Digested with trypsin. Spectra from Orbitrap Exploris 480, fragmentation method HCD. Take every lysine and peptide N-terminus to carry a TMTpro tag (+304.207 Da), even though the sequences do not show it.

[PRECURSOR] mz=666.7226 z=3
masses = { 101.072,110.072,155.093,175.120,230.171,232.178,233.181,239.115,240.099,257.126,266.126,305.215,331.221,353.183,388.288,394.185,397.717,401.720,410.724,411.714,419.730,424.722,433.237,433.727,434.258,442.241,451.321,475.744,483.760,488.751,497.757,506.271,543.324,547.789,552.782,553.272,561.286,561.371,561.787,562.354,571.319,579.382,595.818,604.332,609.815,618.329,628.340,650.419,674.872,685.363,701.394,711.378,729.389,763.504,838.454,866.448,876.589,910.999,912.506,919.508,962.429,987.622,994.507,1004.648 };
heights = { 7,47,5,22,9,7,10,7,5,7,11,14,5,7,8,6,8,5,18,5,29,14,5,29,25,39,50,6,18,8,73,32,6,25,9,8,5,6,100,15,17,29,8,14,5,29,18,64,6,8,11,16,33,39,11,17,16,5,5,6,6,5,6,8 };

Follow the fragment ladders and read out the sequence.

The neutral mass of the precursor (m/z 666.7226, 3+) is 1997.146 Da.

Stepping through the y ions from the C-terminus, beginning from water plus a proton (19.018):
y1 451.321: +432.303 = K(+304.21)
y2 579.382: +128.061 = Q
y3 650.419: +71.037 = A
y4 763.504: +113.085 = L/I
y5 876.589: +113.085 = L/I
y6 1004.648: +128.059 = Q
From the final y ion to the full peptide (MH+): 993.51 = residues left unassigned

b-ion ladder, read starting at the N-terminus, from a single proton (1.007):
b1 434.258: +433.251 = E with the terminal +304.21
b2 571.319: +137.061 = H
b3 628.340: +57.021 = G
b4 729.389: +101.049 = T
b5 866.448: +137.059 = H
b6 994.507: +128.059 = Q

Assigned peptide EHGTHQQLLAQK, theoretical mass 1997.130 Da. Telling L from I takes more than these masses.

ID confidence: 0.99
Matched peaks: [(101.072, "immonium Q"), (110.072, "immonium H"), (239.115, "TH internal"), (257.126, "QQ internal"), (266.126, "HQ internal"), (305.215, "whole tag"), (394.185, "HQQ internal"), (424.722, "b5-H2O(2+)"), (433.727, "b5(2+)"), (434.258, "b1"), (451.321, "y1"), (488.751, "b6-H2O(2+)"), (497.757, "b6(2+)"), (543.324, "a2"), (552.782, "b7-H2O(2+)"), (553.272, "b7-NH3(2+)"), (561.371, "y2-H2O"), (561.787, "b7(2+)"), (562.354, "y2-NH3"), (571.319, "b2"), (579.382, "y2"), (609.815, "b8-NH3(2+)"), (618.329, "b8(2+)"), (628.340, "b3"), (650.419, "y3"), (674.872, "b9(2+)"), (701.394, "a4"), (711.378, "b4-H2O"), (729.389, "b4"), (763.504, "y4"), (838.454, "a5"), (866.448, "b5"), (876.589, "y5"), (987.622, "y6-NH3"), (994.507, "b6"), (1004.648, "y6")]